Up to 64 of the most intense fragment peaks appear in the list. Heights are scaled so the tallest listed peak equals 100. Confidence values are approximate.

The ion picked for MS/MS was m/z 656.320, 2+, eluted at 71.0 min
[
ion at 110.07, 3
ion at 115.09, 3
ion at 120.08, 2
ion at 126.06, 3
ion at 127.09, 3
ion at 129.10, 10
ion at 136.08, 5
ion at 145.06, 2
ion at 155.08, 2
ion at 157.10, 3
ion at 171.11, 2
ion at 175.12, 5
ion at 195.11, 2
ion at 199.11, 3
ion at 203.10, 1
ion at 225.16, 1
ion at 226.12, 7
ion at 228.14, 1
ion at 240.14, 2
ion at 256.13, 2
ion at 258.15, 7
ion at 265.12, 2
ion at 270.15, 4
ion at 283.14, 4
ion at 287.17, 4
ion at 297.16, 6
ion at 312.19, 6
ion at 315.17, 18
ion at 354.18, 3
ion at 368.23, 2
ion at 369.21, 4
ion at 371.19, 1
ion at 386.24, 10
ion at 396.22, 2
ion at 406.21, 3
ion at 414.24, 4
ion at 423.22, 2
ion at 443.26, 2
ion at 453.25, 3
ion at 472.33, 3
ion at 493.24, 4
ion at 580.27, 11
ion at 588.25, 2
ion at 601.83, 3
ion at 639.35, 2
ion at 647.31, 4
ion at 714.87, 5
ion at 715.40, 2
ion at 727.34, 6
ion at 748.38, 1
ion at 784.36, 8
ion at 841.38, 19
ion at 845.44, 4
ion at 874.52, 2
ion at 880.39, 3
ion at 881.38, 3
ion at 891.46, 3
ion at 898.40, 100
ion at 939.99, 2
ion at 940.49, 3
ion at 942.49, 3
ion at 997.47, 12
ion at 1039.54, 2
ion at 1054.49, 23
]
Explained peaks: y1 +R at 175.12; y4 +SSG at 406.21; y5 +S at 493.24; y6 +S at 580.27; y7 +F at 727.34; y8 +G at 784.36; y9 +G at 841.38; y10 +G at 898.40; y11 +V at 997.47; y12 +G at 1054.49; b2 +SG at 145.06; b3 +L at 258.15; b4 +G at 315.17; b5 +V at 414.24; y10-H2O at 880.39; y10-NH3 at 881.38; b3-H2O at 240.14; b4-H2O at 297.16; b5-H2O at 396.22; b6-H2O at 453.25; a4 at 287.17; a5 at 386.24; precursor-H2O^2 at 647.31; internal-GV-CO at 129.10; internal-GV at 157.10; internal-GL at 171.11; internal-GLG at 228.14; immonium F at 120.08
Matches:
1. SGLGVGGGFSSSSGR: 99%
PTMs: none
Molecular formula: C53H86N18O21
Calculated monoisotopic mass: 1310.6215 Da
Intensity explained: 73%
Cleavages seen: 11 of 14
Neutral mass: 1310.625 Da
Residues the ladder does not order: S1-G2, S12-G14

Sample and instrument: This sample is of Homo sapiens origin. Experimental condition: material: stimulated saliva; extract: LysC and trypsin digest; method: nano-LC C18 reversed phase, Q Exactive HF, top12 DDA HCD. MS2 fragmentation method: HCD.